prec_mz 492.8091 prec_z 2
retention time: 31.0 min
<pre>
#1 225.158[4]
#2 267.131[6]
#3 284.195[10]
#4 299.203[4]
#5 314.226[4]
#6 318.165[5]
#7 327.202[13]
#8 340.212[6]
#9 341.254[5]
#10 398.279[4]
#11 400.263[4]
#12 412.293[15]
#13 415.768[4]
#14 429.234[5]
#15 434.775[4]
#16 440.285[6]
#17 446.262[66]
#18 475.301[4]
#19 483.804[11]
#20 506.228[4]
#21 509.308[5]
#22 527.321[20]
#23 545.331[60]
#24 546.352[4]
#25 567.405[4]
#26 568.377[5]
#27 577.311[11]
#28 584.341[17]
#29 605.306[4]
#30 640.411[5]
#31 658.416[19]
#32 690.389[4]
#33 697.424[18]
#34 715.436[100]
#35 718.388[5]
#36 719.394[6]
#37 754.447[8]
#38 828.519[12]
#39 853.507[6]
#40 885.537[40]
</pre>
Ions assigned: y(3) at 318.165 | y(4) at 446.262 | y(5) at 545.331 | y(6) at 658.416 | y(7) at 715.436 | y(8) at 828.519 | y(9) at 885.537 | b(4) at 327.202 | b(5) at 440.285 | b(9) at 853.507 | y(4)-NH3 at 429.234 | y(5)-H2O at 527.321 | y(6)-H2O at 640.411 | y(7)-H2O at 697.424 | a(5) at 412.293 | p-H2O 2+ at 483.804 | internal LGL at 284.195 | internal LVK at 341.254
Likeliest peptide: VGLGLVKEGL
Reliability: very high
Competing matches: none close
Modifications: none
Error: +2.1 ppm
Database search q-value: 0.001
Protein: Staphylococcal nuclease domain-containing protein 1 (Snd1, Q78PY7)
Position in protein: 851-860

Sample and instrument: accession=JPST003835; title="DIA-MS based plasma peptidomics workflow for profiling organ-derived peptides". The specimen is from Mus musculus. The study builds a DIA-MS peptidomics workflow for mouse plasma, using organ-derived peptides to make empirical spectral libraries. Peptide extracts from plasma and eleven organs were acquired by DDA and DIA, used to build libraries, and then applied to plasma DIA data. Sample details: material: plasma; extract: endogenous peptide extract. The peptides went into the measurement without being digested by a protease. The peptides were measured on timsTOF HT.